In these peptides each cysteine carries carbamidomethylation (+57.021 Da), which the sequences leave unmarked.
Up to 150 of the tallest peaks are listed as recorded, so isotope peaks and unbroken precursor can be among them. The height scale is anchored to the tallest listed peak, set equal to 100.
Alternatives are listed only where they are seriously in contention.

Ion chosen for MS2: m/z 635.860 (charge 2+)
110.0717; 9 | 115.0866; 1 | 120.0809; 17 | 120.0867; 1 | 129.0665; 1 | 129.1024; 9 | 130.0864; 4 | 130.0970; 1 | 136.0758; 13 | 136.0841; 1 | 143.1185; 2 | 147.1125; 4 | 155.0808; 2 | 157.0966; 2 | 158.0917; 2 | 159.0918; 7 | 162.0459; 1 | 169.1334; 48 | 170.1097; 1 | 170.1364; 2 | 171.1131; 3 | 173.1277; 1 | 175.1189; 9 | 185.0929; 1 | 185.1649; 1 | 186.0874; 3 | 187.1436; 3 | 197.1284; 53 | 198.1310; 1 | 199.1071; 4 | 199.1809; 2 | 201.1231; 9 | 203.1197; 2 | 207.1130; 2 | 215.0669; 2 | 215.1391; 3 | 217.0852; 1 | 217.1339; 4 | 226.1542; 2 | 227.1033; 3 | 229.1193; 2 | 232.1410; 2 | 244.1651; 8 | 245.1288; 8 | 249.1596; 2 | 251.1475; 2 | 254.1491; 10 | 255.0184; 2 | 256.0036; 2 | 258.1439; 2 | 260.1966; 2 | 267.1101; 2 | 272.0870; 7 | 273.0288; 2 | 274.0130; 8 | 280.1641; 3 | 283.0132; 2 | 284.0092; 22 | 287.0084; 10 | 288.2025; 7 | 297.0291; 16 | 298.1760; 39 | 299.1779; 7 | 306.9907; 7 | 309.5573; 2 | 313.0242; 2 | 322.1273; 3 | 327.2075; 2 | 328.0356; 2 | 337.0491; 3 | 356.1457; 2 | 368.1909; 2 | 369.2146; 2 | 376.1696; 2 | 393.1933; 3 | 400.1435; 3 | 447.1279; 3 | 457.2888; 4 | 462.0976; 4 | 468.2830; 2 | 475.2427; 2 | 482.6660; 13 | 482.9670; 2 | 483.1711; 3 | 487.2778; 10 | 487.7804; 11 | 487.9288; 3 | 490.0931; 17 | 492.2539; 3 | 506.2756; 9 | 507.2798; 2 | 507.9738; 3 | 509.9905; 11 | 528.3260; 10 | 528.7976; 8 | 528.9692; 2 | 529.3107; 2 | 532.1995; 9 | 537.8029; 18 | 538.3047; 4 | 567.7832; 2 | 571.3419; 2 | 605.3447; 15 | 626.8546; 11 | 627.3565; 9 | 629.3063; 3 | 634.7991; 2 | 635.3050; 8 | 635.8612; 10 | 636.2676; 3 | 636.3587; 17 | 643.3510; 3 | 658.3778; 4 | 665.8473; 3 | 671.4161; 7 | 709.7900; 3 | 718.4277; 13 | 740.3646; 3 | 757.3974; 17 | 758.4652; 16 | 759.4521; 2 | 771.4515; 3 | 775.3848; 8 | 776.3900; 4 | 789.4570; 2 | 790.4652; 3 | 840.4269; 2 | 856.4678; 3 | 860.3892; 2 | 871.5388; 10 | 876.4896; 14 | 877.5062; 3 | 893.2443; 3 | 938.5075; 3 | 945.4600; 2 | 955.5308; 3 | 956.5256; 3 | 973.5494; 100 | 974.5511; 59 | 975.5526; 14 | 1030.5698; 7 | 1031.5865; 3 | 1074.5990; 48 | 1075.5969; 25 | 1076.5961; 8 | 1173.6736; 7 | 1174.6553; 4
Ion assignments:
  157.0966 int(PS-CO)
  158.0917 y1-NH3
  169.1334 a2
  170.1364 a2 isotope
  171.1131 int(TP-CO)
  173.1277 int(VT-CO)
  175.1189 y1
  185.0929 int(PS)
  197.1284 b2
  198.1310 b2 isotope
  199.1071 int(TP)
  201.1231 int(VT)
  280.1641 b3-H2O
  298.1760 b3
  299.1779 b3 isotope
  369.2146 int(PSAL)
  393.1933 y3
  468.2830 int(PSALV)
  487.2778 y9(2+)
  487.7804 y9(2+) isotope
  506.2756 y4
  507.2798 y4 isotope
  528.7976 y10-H2O(2+)
  537.8029 y10(2+)
  538.3047 y10(2+) isotope
  605.3447 y5
  626.8546 p-H2O(2+)
  627.3565 p-H2O(2+) isotope
  635.8612 p(2+)
  718.4277 y6
  771.4515 y7-H2O
  876.4896 y8
  955.5308 y9-H2O
  956.5256 y9-NH3
  973.5494 y9
  974.5511 y9 isotope
  975.5526 y9 2nd isotope
  1074.5990 y10
  1075.5969 y10 isotope
  1076.5961 y10 2nd isotope
  1173.6736 y11
Top candidate: PVTPSALVLMSR
Confidence in the match: 99%
Modified residues: none
Backbone bonds with an ion: 9 of 11
Neutral mass: 1269.705 Da

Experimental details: Organism of origin: Homo sapiens. Tandem mass spectra were obtained by HCD.